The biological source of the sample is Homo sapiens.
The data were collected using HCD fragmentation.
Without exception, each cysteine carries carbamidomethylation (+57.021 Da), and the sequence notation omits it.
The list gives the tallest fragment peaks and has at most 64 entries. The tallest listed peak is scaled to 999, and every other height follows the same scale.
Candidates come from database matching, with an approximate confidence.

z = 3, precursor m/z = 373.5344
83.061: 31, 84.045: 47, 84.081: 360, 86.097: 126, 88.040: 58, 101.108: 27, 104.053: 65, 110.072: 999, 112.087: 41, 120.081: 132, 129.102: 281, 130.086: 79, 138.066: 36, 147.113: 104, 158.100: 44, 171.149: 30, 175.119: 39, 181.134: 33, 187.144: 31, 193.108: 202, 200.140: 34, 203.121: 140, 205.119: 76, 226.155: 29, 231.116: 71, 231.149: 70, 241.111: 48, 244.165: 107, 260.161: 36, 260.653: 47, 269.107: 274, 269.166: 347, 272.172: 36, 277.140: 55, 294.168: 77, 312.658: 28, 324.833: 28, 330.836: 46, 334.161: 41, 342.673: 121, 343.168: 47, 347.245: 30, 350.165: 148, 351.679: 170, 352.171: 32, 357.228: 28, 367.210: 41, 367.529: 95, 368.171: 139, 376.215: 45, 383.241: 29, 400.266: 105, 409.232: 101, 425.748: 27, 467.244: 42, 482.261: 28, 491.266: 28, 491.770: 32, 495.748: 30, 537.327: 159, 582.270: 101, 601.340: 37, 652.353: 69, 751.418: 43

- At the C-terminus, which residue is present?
  K, that is, lysine.

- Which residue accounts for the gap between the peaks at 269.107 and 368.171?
  The spacing of 99.064 matches valine (V), whose residue mass is 99.068.

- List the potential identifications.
  HMVVDHRPK [99%]

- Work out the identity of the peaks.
  84.081 is imm(K-NH3), 88.040 is imm(D), 101.108 is imm(K), 104.053 is imm(M), 110.072 is imm(H), 112.087 is imm(R-NH3), 129.102 is y1-H2O, 130.086 is y1-NH3, 147.113 is y1, 203.121 is internal MV-CO, 226.155 is y2-H2O, 231.116 is internal MV, 241.111 is a2, 244.165 is y2, 260.653 is y4-NH3++, 269.107 is b2, 269.166 is y4++, 294.168 is internal HR, 350.165 is b3-H2O, 367.210 is y6-H2O++, 367.529 is precursor-H2O+++, 368.171 is b3, 376.215 is y6++, 383.241 is y3-NH3, 400.266 is y3, 425.748 is y7++, 467.244 is b4, 482.261 is y8-H2O++, 491.266 is y8++, 491.770 is y8++ iso1, 537.327 is y4, 582.270 is b5, 652.353 is y5, 751.418 is y6

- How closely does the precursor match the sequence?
  The theoretical value, m/z 373.5344, yields a relative error of -0.1 ppm.

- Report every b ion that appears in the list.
  b2, b3, b4 and b5.

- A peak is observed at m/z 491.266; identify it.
  Assignment for m/z 491.266: y8++, i.e. the last 8 residues (MVVDHRPK), charge 2+.